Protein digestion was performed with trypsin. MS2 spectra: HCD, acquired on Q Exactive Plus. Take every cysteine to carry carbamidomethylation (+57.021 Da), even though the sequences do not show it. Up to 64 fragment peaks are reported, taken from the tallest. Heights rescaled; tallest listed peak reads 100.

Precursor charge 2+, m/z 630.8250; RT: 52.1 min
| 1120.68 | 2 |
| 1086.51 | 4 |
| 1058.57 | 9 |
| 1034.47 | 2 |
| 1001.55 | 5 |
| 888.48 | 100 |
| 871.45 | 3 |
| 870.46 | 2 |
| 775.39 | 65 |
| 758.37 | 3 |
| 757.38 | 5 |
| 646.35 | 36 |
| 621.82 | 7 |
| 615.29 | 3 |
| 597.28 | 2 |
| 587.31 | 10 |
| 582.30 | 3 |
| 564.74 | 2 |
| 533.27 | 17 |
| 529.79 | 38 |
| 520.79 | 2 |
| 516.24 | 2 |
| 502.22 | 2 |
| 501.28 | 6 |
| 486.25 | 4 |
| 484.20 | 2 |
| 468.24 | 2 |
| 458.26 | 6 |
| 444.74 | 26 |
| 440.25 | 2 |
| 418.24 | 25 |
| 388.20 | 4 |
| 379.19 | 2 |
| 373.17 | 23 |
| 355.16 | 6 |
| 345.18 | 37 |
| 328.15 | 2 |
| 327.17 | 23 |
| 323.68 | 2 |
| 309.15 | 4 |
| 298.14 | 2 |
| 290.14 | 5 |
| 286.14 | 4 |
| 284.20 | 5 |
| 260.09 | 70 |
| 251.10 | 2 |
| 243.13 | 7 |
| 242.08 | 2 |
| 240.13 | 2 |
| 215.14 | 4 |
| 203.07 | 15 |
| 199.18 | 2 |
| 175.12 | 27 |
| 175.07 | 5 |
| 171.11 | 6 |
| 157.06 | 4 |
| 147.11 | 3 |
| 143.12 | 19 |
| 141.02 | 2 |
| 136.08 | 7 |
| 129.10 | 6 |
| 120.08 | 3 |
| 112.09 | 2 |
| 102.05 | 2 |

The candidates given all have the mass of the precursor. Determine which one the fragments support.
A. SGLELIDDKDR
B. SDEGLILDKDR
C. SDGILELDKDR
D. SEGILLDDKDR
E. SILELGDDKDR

C (SDGILELDKDR). Number of matched b and y ions: 7 for A, 14 for B, 20 for C, 7 for D and 7 for E.

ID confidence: very high
Peak annotations: 102.05 (immonium E); 112.09 (immonium R-NH3); 143.12 (int(GI-CO)); 171.11 (int(GI)); 175.07 (a2); 175.12 (y1); 203.07 (b2); 215.14 (int(LE-CO)); 242.08 (b3-H2O); 243.13 (int(LE)); 260.09 (b3); 284.20 (int(GIL)); 286.14 (int(DGI)); 290.14 (y2); 323.68 (y5++); 345.18 (a4); 355.16 (b4-H2O); 373.17 (b4); 379.19 (y6-H2O++); 388.20 (y6++); 418.24 (y3); 444.74 (y7++); 458.26 (a5); 468.24 (b5-H2O); 486.25 (b5); 501.28 (y8++); 516.24 (y4-NH3); 520.79 (y9-H2O++); 529.79 (y9++); 533.27 (y4); 587.31 (y10++); 597.28 (b6-H2O); 615.29 (b6); 621.82 (p-H2O++); 646.35 (y5); 757.38 (y6-H2O); 758.37 (y6-NH3); 775.39 (y6); 870.46 (y7-H2O); 871.45 (y7-NH3); 888.48 (y7); 1001.55 (y8); 1058.57 (y9)